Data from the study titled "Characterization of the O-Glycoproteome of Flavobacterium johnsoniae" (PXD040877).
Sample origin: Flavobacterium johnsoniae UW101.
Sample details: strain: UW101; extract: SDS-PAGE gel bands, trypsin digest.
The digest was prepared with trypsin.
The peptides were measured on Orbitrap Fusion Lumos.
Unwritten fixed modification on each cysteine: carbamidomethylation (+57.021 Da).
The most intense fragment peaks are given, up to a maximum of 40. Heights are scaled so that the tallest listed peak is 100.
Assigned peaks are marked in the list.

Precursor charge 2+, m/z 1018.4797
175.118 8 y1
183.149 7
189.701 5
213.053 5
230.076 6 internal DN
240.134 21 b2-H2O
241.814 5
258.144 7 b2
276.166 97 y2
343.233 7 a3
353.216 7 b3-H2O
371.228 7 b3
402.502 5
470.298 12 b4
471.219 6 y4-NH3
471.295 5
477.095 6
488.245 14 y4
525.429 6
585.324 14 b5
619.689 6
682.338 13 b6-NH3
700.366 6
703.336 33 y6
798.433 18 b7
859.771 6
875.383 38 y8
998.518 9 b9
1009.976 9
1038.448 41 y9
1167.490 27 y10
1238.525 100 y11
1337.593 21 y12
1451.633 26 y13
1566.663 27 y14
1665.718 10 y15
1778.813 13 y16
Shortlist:
1. KELVDNVAEYGDTNPDTR 0.99
Mods: none
Explained intensity: 89%
Bond coverage: 13 of 17
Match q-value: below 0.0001
Taxon: Flavobacterium johnsoniae
Precursor neutral mass: 2034.945 Da